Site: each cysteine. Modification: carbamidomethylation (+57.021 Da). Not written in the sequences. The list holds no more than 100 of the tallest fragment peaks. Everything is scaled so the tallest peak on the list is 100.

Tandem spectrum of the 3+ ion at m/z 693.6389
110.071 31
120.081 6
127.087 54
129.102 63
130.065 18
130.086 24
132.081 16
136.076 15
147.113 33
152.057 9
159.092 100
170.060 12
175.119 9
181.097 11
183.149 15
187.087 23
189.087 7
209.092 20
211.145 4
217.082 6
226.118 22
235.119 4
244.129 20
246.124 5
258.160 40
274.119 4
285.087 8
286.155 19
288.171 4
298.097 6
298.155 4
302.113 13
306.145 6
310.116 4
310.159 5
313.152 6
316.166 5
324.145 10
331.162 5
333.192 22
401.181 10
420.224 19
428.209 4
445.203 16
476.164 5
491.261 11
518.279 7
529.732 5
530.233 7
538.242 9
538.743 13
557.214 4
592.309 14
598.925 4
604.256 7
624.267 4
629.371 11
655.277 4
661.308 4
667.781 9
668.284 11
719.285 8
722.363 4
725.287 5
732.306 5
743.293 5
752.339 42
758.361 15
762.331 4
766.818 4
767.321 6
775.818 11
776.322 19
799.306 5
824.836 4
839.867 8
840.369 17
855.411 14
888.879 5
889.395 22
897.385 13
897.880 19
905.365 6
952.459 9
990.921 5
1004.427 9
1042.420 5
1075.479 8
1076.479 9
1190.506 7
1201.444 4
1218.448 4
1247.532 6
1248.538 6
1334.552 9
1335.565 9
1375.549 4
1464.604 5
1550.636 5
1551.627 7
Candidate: VWDKSESGDWHCTASWK
Chance of being right: 99%
Modifications: only the fixed ones | Chemical formula: C92H127N25O29S | Theoretical neutral mass: 2077.8952 Da | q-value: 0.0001 | Source protein: Nucleoporin SEH1 (Seh1l, Q8R2U0) | Protein's organism: Mus musculus | Precursor neutral mass: 2077.895 Da | Order not fixed by the main ion series: V1-W2
Fragment matches: [(110.071, "immonium H"), (129.102, "y1-18"), (130.086, "y1-17"), (147.113, "y1"), (159.092, "immonium W"), (189.087, "SE-28 internal"), (217.082, "SE internal"), (244.129, "DK internal"), (246.124, "SW-28 internal"), (258.160, "a2"), (274.119, "SW internal"), (286.155, "b2"), (298.097, "HC internal"), (302.113, "WD internal"), (313.152, "DKS-18 internal"), (316.166, "y2-17"), (324.145, "WH internal"), (331.162, "DKS internal"), (333.192, "y2"), (401.181, "b3"), (420.224, "y3"), (445.203, "b8(2+)"), (491.261, "y4"), (529.732, "y8-17(2+)"), (538.242, "y8(2+)"), (592.309, "y5"), (624.267, "y10(2+)"), (655.277, "b11-18(2+)"), (667.781, "y11(2+)"), (668.284, "y11(2+) M+1"), (732.306, "y12(2+)"), (752.339, "y6"), (766.818, "y13-18(2+)"), (767.321, "y13-18(2+) M+1"), (775.818, "y13(2+)"), (776.322, "y13(2+) M+1"), (839.867, "y14(2+)"), (889.395, "b8"), (897.385, "y15(2+)"), (897.880, "y15(2+) M+1"), (1004.427, "b9"), (1075.479, "y8"), (1076.479, "y8 M+1"), (1190.506, "b10"), (1247.532, "y10"), (1248.538, "y10 M+1"), (1334.552, "y11"), (1335.565, "y11 M+1"), (1550.636, "y13"), (1551.627, "y13 M+1")]

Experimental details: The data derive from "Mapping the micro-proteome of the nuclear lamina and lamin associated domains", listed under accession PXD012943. Derived from Mus musculus. Proteins were subjected to digestion with trypsin. Data were collected with HCD fragmentation on LTQ Orbitrap.